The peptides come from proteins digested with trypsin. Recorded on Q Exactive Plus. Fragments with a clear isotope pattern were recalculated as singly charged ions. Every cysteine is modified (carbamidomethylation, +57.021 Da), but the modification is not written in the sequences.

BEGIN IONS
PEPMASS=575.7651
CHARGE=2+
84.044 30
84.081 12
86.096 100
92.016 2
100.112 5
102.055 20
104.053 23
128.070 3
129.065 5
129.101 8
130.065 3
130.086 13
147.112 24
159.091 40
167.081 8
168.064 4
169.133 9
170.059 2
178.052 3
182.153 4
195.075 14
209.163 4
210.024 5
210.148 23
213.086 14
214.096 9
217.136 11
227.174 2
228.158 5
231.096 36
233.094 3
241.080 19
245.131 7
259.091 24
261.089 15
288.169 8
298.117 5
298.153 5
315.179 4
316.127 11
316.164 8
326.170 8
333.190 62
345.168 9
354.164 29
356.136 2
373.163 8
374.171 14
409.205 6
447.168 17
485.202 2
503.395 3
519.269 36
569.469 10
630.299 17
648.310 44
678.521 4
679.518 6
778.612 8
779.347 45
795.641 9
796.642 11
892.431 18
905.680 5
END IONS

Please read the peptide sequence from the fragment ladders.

The precursor, m/z 575.7651 with charge state 2+, has neutral mass 1149.516 Da.

y series from the C-terminal end, starting value H2O + H+ (19.018):
y1 147.112: +128.094 = K
y2 333.190: +186.078 = W
y3 519.269: +186.079 = W
y4 648.310: +129.041 = E
y5 779.347: +131.037 = M
y6 892.431: +113.084 = L/I
Delta mass, final y ion to intact peptide (MH+): 258.09 = maybe E + E

Combined: [258.09]LMEWWK. These steps give only the mass of each gap. Leu and Ile weigh the same, so both are written L.

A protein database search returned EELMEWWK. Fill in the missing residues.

258.09: EE, 258.085 by calculation
The peptide's calculated mass is 1149.516 Da.

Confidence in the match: very strong, 99%
Matched peaks: 86.10 = imm L/I; 333.19 = y2; 779.35 = y5; 648.31 = y4; 159.09 = imm W; 519.27 = y3; 231.10 = a2; 84.04 = imm E-H2O; 354.16 = b3-H2O; 147.11 = y1; 259.09 = b2; 104.05 = imm M; 102.06 = a1; 241.08 = b2-H2O; 892.43 = y6; 630.30 = y4-H2O; 447.17 = int MEW; 261.09 = int ME; 374.17 = int ELM; 130.09 = y1-NH3; 84.08 = imm K-NH3; 217.14 = int LM-CO; 316.13 = int EW; 345.17 = int WW-CO; 373.16 = int WW; 316.16 = y2-NH3; 129.10 = y1-H2O; 245.13 = int LM; 298.12 = int EW-H2O; 315.18 = y2-H2O; 233.09 = int ME-CO; 485.20 = b4-H2O